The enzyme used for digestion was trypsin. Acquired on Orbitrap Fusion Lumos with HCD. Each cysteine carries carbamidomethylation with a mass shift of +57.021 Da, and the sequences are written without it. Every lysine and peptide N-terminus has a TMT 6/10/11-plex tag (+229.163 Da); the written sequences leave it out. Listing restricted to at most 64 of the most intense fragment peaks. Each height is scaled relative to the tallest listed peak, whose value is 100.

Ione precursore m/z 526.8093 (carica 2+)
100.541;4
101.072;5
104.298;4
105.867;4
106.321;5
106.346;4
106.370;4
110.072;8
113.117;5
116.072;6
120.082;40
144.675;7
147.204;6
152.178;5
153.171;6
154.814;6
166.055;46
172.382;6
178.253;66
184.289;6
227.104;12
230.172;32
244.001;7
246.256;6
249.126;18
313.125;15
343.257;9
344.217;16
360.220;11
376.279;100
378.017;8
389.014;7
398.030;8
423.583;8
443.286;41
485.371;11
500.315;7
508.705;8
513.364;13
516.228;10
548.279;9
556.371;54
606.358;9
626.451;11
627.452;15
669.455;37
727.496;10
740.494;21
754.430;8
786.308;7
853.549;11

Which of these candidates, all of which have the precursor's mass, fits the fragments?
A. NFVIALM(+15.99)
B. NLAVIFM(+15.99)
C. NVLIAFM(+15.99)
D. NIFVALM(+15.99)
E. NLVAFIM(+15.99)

Answer: C
Matched ions (b and y): 2 for A, 4 for B, 7 for C, 2 for D and 3 for E.

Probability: 99%
Labelled peaks: y_1 = 166.06; y_2 = 313.13; b_1 = 344.22; b_2 = 443.29; b_3 = 556.37; b_4 = 669.46; b_5 = 740.49; y_2-CH4SO = 249.13; immonium F = 120.08; intact tag = 230.17